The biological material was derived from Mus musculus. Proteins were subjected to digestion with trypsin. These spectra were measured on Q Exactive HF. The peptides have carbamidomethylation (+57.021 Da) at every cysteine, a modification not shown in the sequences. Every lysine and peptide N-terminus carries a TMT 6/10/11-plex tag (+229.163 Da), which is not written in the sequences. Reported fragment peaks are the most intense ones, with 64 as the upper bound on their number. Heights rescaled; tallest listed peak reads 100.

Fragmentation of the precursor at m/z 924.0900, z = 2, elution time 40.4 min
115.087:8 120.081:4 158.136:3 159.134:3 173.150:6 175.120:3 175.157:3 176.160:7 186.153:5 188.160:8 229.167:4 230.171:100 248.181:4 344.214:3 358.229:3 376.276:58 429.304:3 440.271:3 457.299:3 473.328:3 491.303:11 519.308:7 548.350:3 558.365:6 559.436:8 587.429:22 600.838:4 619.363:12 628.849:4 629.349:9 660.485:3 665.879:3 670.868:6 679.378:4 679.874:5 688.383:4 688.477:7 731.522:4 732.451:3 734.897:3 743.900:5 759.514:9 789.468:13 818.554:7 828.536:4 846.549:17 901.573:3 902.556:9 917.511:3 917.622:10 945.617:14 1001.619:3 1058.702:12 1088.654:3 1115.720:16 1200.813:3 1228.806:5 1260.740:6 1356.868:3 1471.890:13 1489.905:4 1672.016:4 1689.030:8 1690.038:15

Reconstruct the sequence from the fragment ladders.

Precursor at m/z 924.0900 and 2+, hence neutral mass 1846.165 Da.

We read the y series from the C-terminus, starting from water plus a proton (19.018):
y1 376.276: +357.258 = K(+229.16)
y2 491.303: +115.027 = D
y3 619.363: +128.060 = Q
y4 732.451: +113.088 = L/I
y5 789.468: +57.017 = G
y6 902.556: +113.088 = L/I
y7 1001.619: +99.063 = V
y8 1088.654: +87.035 = S
y10 1260.740: +172.086 = a gap, perhaps A + T
Interval from the last y ion to the full peptide (MH+): 586.43 = K(+229.16) with the terminal +229.16

b ions in order from the N-terminus, measured from a proton (1.007):
b1 587.429: +586.422 = K(+229.16) with the terminal +229.16
b2 688.477: +101.048 = T
b3 759.514: +71.037 = A
b4 846.549: +87.035 = S
b5 945.617: +99.068 = V
b6 1058.702: +113.085 = L/I
b7 1115.720: +57.018 = G
b8 1228.806: +113.086 = L/I
b9 1356.868: +128.062 = Q
b10 1471.890: +115.022 = D
Going from the last b ion to the whole peptide (MH+ minus water): 357.27 = K(+229.16)

This spectrum was matched to KTASVLGIQDK, which has a computed mass of 1846.150 Da. The ladders do not distinguish L from I.

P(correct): 99%
Annotation: 230.171 = tag ion | 376.276 = y1 | 491.303 = y2 | 558.365 = b7²⁺ | 559.436 = a1 | 587.429 = b1 | 619.363 = y3 | 660.485 = a2 | 688.477 = b2 | 731.522 = a3 | 732.451 = y4 | 759.514 = b3 | 789.468 = y5 | 818.554 = a4 | 828.536 = b4-H2O | 846.549 = b4 | 902.556 = y6 | 917.622 = a5 | 945.617 = b5 | 1001.619 = y7 | 1058.702 = b6 | 1088.654 = y8 | 1115.720 = b7 | 1200.813 = a8 | 1228.806 = b8 | 1260.740 = y10 | 1356.868 = b9 | 1471.890 = b10